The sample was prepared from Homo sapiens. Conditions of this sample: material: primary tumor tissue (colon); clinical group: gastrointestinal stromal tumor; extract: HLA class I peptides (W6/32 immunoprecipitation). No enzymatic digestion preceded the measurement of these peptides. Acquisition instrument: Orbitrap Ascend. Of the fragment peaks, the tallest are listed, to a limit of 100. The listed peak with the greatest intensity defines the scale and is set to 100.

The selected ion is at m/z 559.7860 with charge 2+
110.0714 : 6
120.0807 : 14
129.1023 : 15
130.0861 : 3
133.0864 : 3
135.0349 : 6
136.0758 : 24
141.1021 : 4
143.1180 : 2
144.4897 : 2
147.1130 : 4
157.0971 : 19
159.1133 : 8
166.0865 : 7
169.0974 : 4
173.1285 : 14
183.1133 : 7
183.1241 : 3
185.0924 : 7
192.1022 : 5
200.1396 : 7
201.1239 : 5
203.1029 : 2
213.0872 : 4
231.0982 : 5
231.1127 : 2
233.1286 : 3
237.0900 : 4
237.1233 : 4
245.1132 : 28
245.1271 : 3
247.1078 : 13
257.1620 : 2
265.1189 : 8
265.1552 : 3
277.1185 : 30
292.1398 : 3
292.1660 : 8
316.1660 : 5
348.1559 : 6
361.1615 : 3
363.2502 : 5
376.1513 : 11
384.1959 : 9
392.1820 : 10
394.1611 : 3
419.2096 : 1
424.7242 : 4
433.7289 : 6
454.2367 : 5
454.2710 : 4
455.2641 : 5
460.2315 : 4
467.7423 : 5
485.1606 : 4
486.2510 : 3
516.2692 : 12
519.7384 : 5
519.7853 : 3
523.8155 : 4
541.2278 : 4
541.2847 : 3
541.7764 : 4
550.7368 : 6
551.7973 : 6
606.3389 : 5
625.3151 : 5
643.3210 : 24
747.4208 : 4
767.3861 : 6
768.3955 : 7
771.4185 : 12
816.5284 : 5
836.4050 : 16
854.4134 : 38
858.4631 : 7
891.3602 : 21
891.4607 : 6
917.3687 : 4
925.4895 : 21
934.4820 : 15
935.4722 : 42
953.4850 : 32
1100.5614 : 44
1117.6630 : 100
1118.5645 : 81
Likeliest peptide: SPYKPGHSVF (99%)
Error: +1.6 ppm | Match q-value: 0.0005 | Protein: Zinc finger protein 703 (ZNF703, Q9H7S9) | Protein positions: 297-306 | Protein's organism: Homo sapiens | Measured neutral mass: 1117.557 Da
Ion assignments: 110.0714 Imm-H; 120.0807 Imm-F; 136.0758 Imm-Y; 157.0971 a2; 166.0865 y1; 185.0924 b2; 265.1552 y2; 292.1398 int PGH; 348.1559 b3; 384.1959 b7++; 467.7423 y8++; 516.2692 y9++; 625.3151 y6-H2O; 643.3210 y6; 767.3861 b7; 771.4185 y7; 836.4050 b8-H2O; 854.4134 b8; 925.4895 a9; 934.4820 y8; 935.4722 b9-H2O; 953.4850 b9; 1118.5645 parent